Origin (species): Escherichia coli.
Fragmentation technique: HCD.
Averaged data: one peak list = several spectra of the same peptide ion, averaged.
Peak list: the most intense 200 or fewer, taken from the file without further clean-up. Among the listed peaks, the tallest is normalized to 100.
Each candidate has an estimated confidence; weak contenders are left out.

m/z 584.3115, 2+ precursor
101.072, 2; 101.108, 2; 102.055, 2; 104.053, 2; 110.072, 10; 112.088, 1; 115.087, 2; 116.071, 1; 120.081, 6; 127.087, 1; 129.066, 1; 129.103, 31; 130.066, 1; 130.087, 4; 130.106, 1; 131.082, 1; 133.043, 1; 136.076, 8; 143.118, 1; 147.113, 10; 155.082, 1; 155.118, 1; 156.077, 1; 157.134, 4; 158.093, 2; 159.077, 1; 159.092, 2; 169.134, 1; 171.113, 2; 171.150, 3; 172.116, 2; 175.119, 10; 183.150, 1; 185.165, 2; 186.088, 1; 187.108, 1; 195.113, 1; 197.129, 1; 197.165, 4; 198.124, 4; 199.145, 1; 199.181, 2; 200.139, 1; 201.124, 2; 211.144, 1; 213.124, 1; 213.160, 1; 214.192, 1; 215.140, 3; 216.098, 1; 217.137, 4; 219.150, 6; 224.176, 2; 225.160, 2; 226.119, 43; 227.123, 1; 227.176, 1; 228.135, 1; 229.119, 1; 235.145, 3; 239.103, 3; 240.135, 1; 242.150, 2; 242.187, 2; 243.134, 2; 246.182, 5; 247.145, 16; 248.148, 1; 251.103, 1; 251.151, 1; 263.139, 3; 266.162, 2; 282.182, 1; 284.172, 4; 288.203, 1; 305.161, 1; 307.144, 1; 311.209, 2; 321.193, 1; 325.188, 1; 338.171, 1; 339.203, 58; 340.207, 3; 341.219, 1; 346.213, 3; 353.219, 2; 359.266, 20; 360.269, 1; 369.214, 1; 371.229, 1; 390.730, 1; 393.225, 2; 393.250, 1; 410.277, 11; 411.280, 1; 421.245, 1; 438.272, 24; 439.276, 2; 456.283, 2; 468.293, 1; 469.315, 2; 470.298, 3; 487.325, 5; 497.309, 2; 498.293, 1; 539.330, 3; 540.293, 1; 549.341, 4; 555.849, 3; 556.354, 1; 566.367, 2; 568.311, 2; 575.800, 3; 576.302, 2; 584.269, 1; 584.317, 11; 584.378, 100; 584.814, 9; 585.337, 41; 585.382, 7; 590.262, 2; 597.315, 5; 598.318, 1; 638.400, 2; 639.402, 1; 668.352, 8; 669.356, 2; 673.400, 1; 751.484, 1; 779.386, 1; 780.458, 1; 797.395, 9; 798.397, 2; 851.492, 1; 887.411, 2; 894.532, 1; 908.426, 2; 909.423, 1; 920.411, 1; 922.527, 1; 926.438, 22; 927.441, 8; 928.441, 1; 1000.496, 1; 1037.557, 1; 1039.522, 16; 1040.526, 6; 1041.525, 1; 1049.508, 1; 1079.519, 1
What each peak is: 101.108 is a1 | 102.055 is imm. E | 112.088 is imm. R-NH3 | 120.081 is imm. F | 158.093 is y1-NH3 | 175.119 is y1 | 214.192 is a2 | 224.176 is b2-H2O | 225.160 is b2-NH3 | 242.187 is b2 | 305.161 is y2-NH3 | 353.219 is b3-H2O | 371.229 is b3 | 393.225 is y3 | 540.293 is y4 | 575.800 is prec-NH3(2+) | 576.302 is prec-NH3(2+)+i | 584.317 is prec(2+) | 584.814 is prec(2+)+i | 597.315 is y5 | 598.318 is y5+i | 668.352 is y6 | 669.356 is y6+i | 779.386 is y7-H2O | 797.395 is y7 | 798.397 is y7+i | 908.426 is y8-H2O | 909.423 is y8-H2O+i | 926.438 is y8 | 927.441 is y8+i | 928.441 is y8+2i | 1039.522 is y9 | 1040.526 is y9+i | 1041.525 is y9+2i
Suggested sequence: KLEEAGFAFR, almost certain
Explained intensity: 21%
Bond coverage: 8 of 9
Residues the ladder does not order: A8-F9